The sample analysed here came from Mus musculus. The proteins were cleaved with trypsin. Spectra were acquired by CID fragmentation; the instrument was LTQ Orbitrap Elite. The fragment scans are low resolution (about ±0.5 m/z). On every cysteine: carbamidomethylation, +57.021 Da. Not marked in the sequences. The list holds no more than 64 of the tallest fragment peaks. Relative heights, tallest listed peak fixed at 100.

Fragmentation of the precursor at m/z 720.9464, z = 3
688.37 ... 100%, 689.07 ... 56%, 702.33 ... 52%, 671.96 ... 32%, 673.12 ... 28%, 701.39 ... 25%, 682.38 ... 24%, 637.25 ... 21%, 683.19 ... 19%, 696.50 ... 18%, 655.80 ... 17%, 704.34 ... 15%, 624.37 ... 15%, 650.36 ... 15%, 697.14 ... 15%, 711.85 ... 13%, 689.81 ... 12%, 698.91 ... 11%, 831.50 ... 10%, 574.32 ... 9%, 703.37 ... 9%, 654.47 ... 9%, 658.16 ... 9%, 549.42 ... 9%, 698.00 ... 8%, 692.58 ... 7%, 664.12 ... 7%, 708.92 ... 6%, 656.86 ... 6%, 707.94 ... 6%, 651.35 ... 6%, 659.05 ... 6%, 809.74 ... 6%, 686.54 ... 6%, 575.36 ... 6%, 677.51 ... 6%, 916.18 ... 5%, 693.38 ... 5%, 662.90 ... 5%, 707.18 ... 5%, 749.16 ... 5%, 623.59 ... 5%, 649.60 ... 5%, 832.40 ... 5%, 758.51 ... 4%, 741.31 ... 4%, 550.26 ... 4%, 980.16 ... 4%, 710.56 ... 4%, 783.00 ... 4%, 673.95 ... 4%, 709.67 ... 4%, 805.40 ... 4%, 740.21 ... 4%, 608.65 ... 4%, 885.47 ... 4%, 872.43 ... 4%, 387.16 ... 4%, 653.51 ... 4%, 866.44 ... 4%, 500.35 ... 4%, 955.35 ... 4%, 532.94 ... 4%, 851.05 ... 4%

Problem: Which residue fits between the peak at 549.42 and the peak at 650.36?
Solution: A residue mass of 101.05, that of threonine (T), matches the observed gap of 100.94.

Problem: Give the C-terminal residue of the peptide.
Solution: Lysine, written K.

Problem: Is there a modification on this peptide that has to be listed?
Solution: Yes: phosphorylation on S4 and phosphorylation on S11.

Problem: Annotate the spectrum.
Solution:
y5 549.42
y6 +T 650.36
y11²⁺ 654.47
y14²⁺ +PPC 831.50
y17³⁺ +FKS(ph) 702.33
b8-H3PO4 885.47
b10-H3PO4²⁺ 574.32
b11-H3PO4²⁺ 658.16
b15-H3PO4²⁺ 851.05
p-H3PO4³⁺ 688.37
y5 13C 550.26
y6 13C 651.35

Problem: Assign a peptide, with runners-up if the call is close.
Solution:
* GFKS(ph)PPCEDFS(ph)VTGESEK [95%]

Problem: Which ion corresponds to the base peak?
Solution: The peak at m/z 688.37 is p-H3PO4³⁺: the whole peptide after loss of phosphoric acid.

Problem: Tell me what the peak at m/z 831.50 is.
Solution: mz=831.50; ion=y14²⁺; description=the last 14 residues (PPCEDFSVTGESEK), charge 2+

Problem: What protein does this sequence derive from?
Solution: Microtubule-associated protein 1A (Map1a, Q9QYR6), residues 905 to 922.